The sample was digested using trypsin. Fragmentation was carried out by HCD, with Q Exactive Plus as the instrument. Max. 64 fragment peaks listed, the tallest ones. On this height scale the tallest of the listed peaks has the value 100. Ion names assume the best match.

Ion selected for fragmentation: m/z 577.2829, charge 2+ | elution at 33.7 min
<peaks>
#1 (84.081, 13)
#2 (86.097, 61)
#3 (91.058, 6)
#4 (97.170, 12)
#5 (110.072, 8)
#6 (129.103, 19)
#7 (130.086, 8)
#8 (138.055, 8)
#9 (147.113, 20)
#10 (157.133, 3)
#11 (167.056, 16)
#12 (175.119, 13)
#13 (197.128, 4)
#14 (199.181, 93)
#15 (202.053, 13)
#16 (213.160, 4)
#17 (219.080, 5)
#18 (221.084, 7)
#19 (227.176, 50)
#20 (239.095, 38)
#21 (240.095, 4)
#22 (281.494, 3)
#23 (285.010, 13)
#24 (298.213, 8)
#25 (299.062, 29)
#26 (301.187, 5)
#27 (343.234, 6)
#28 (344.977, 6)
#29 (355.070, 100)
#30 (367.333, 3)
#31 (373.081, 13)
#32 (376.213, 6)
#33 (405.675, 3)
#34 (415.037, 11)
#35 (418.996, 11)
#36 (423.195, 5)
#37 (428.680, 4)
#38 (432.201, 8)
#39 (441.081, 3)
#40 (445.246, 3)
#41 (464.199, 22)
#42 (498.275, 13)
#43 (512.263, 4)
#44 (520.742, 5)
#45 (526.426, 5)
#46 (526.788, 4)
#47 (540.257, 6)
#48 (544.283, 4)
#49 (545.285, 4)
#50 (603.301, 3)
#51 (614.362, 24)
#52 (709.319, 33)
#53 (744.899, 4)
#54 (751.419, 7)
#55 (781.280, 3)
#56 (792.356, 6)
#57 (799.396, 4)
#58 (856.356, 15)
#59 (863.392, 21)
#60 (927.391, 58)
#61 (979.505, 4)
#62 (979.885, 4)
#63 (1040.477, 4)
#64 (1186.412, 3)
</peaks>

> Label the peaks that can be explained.
y1 +K 147.11
y6 709.32
y7 +M(+15.99) 856.36
y7++ 428.68
y8 +A 927.39
y8++ 464.20
y9 +I 1040.48
y9++ 520.74
b2 +LI 227.18
b3 +A 298.21
b4 +M(+15.99) 445.25
y1-H2O 129.10
y1-NH3 130.09
y7-CH4SO 792.36
y8-CH4SO 863.39
y8-CH4SO++ 432.20
a2 199.18
parent-CH4SO++ 545.29
int AM(+15.99) 219.08
imm. K-NH3 84.08
imm. L/I 86.10

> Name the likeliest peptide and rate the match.
* LIAM(+15.99)GTM(+15.99)EQK, 99%